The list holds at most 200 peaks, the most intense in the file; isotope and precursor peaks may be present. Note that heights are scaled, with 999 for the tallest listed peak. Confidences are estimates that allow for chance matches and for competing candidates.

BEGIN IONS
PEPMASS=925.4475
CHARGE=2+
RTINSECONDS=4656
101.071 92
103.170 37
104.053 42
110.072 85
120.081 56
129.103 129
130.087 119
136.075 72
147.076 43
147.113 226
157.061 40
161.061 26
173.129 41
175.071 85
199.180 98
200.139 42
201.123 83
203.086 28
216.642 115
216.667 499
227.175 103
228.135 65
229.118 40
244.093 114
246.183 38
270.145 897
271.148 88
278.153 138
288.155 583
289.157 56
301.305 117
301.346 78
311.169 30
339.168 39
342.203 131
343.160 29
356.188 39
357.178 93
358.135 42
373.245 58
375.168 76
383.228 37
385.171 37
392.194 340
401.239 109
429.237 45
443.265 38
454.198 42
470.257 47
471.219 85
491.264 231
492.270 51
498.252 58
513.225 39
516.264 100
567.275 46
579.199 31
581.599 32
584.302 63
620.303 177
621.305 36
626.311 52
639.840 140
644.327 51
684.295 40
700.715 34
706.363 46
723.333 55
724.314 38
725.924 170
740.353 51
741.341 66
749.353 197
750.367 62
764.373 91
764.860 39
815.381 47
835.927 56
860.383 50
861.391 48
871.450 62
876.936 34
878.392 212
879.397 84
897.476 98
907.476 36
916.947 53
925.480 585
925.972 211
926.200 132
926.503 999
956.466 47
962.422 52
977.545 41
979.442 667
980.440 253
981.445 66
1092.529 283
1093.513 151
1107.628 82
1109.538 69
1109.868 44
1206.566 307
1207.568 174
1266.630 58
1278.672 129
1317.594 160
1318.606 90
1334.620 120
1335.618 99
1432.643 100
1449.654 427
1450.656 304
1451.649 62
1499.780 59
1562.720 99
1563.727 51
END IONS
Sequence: SSLLDQNLTEEEVNMK, 0.99
PTMs: none | Molecular formula: C76H128N20O31S | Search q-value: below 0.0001 | Species: Mus musculus | Observed mass: 1848.880 Da | Order not fixed by the main ion series: none
Fragment annotation: y1 +K = 147.113, y2 +M = 278.153, y3 +N = 392.194, y4 +V = 491.264, y5 +E = 620.303, y6 +E = 749.353, y7 +E = 878.392, y8 +T = 979.442, y9 +L = 1092.529, y10 +N = 1206.566, y11 +Q = 1334.620, y12 +D = 1449.654, y13 +L = 1562.720, b2 +SS = 175.071, b3 +L = 288.155, b4 +L = 401.239, b5 +D = 516.264, b6 +Q = 644.327, b8 +NL = 871.450, y1-H2O = 129.103, y1-NH3 = 130.087, y3-NH3 = 375.168, y7-H2O = 860.383, y8-NH3 = 962.422, y11-NH3 = 1317.594, y12-NH3 = 1432.643, b2-H2O = 157.061, b3-H2O = 270.145, b4-H2O = 383.228, b5-H2O = 498.252, b6-H2O = 626.311, b7-H2O = 740.353, b7-NH3 = 741.341, a2 = 147.076, a4 = 373.245, internal SL-CO = 173.129, internal LL-CO = 199.180, internal NL-CO = 200.139, internal SL = 201.123, internal LL = 227.175, internal NL = 228.135, internal LD = 229.118, internal DQ = 244.093, internal LLD = 342.203, internal EVN = 343.160, internal LDQ = 357.178, internal DQN = 358.135, internal SLLD = 429.237, internal LLDQ = 470.257, internal LDQN = 471.219, immonium Q = 101.071, immonium M = 104.053, b3-H2O isotope = 271.148, b3 isotope = 289.157, y4 isotope = 492.270, y5 isotope = 621.305, y7-H2O isotope = 861.391, y7 isotope = 879.397, y8 isotope = 980.440, y8 2nd isotope = 981.445, y10 isotope = 1207.568, y11-NH3 isotope = 1318.606, y11 isotope = 1335.618, y12 isotope = 1450.656, y12 2nd isotope = 1451.649, y13 isotope = 1563.727

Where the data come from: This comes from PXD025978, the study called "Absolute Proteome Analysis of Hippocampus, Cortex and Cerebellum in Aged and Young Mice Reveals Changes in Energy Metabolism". The biological source of the sample is Mus musculus. Sample details: strain: C57BL/10J; extract: SDS lysate, MED FASP LysC and trypsin digest. Cleaved with trypsin. Spectra were acquired by HCD fragmentation; the instrument was Q Exactive HF.